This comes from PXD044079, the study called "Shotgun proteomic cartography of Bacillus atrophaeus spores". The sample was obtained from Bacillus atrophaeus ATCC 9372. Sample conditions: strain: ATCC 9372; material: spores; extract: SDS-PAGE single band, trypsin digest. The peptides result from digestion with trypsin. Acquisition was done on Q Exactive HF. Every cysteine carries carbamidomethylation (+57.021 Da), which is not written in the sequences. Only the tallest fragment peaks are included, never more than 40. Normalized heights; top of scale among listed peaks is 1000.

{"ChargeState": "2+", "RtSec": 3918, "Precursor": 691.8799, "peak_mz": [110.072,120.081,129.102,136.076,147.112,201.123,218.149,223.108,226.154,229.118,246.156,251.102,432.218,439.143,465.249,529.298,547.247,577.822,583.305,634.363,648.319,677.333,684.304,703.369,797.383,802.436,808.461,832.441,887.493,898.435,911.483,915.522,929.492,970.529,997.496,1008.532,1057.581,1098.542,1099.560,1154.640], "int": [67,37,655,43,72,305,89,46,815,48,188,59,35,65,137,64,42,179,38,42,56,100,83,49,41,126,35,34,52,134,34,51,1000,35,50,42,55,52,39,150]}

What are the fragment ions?
147.112: y1
218.149: y2
648.319: y6
832.441: y8
929.492: y9
465.249: y9^2
1057.581: y10
529.298: y10^2
1154.640: y11
577.822: y11^2
634.363: y12^2
229.118: b2
583.305: b11^2
129.102: y1-H2O
911.483: y9-H2O
201.123: a2
226.154: internal PK

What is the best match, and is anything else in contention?
DIPKPALSVDEAK
Certainty: 99%
Competing matches: -